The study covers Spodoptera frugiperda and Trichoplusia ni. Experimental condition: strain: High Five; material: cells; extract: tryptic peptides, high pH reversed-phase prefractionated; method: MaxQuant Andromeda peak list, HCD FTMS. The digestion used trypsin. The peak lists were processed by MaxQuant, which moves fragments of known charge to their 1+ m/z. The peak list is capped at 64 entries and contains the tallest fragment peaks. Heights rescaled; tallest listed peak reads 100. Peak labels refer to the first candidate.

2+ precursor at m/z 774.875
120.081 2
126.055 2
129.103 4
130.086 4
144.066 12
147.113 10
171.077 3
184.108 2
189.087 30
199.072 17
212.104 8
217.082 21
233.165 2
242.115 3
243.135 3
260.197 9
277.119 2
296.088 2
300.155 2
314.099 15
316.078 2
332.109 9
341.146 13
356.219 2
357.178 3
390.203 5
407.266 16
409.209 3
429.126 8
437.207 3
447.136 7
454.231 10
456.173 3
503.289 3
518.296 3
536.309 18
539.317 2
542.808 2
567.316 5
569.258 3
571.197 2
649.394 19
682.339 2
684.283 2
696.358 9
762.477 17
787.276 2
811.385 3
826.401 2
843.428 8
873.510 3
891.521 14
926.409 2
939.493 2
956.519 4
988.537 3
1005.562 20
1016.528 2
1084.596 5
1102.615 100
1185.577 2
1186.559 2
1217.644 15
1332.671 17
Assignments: y1 (147.11) | y2 (260.20) | y3 (407.27) | y4 (536.31) | y5 (649.39) | y6 (762.48) | y7 (891.52) | y8 (1005.56) | y8^2+ (503.29) | y9 (1102.62) | y10 (1217.64) | y11 (1332.67) | b2 (217.08) | b3 (332.11) | b4 (447.14) | b7 (787.28) | y1-H2O (129.10) | y1-NH3 (130.09) | y4-H2O (518.30) | y7-H2O (873.51) | y8-NH3 (988.54) | y9-H2O (1084.60) | y9-H2O^2+ (542.81) | b2-H2O (199.07) | b3-H2O (314.10) | b4-H2O (429.13) | a2 (189.09) | PN-CO internal (184.11) | PN internal (212.10) | EL internal (243.14) | EF internal (277.12) | PNE internal (341.15) | ELL internal (356.22) | NEL internal (357.18) | LEF internal (390.20) | PNEL internal (454.23) | DPNE internal (456.17) | PNELL internal (567.32) | PNELLE internal (696.36) | immonium F (120.08)
Leading candidate: DTDDPNELLEFLK
Chance of being right: 99%
Also possible: none
PTMs: none
Chemical formula: C68H105N15O26
Monoisotopic mass: 1547.7355 Da
Intensity explained: 87%
Bond coverage: 11 of 12
Protein match: Carboxylic ester hydrolase (LOC113497344, A0A7E5VX24)
Neutral mass: 1547.735 Da